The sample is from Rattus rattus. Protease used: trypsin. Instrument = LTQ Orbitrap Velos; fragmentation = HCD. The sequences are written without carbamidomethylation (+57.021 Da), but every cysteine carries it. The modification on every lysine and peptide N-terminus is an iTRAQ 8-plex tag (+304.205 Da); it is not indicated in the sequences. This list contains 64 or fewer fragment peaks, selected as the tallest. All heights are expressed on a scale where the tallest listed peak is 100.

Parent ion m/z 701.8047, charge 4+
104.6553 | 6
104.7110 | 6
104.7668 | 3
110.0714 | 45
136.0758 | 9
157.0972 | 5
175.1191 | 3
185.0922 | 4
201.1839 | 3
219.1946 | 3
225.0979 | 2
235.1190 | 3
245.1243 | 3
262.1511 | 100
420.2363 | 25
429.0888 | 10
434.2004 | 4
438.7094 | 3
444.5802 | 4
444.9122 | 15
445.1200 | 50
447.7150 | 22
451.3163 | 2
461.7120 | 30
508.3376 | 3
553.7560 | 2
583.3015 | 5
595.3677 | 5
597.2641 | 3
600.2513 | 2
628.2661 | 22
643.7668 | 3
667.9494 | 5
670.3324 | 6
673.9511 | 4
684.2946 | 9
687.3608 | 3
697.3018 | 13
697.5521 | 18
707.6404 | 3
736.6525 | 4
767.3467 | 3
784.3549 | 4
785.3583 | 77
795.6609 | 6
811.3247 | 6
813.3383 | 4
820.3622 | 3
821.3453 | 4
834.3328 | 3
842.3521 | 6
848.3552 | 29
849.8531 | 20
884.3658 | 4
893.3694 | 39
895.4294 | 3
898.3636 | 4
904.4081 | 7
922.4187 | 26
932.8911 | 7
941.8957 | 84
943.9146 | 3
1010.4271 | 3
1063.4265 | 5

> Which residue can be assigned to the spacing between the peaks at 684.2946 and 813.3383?
Observed difference: 129.0437. Matching residue: glutamate (E). Residue mass: 129.0426.

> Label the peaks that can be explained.
y2+: 262.1511
y17++: 941.8957
b4+: 785.3583
immonium H: 110.0714
y16++: 893.3694
b5++: 461.7120
b20+++: 848.3552
b5+: 922.4187
b1+: 420.2363
y17+++: 628.2661
y15++: 849.8531
precursor-NH3++++: 697.5521
precursor-H2O++++: 697.3018
y6+: 684.2946
immonium Y: 136.0758
y17-H2O++: 932.8911
b5-H2O+: 904.4081
y21+++: 795.6609
b3+: 670.3324
internal PS-CO: 157.0972
b2+: 583.3015
y9+: 1063.4265
y14++: 821.3453
y18+++: 673.9511
y16-H2O++: 884.3658
internal PS: 185.0922
b17+++: 736.6525
y4+: 434.2004
y7+: 813.3383
y1+: 175.1191
b4-H2O+: 767.3467
internal HP: 235.1190
y18++: 1010.4271
y5+: 597.2641
y2-NH3+: 245.1243
b16+++: 707.6404
b7++: 553.7560

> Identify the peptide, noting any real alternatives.
#1 DYSDHPSGGSYRDSYESYGN[+0.9840]SR - 99%

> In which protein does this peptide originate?
RNA-binding motif protein, X chromosome (Rbmx, Q4V898, Rattus norvegicus), residues 271 to 292; the same sequence is also encoded elsewhere (other genes: 1).

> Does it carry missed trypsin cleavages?
1, namely after R12.

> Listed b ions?
b1, b2, b3, b4, b5, b7, b16, b17 and b20.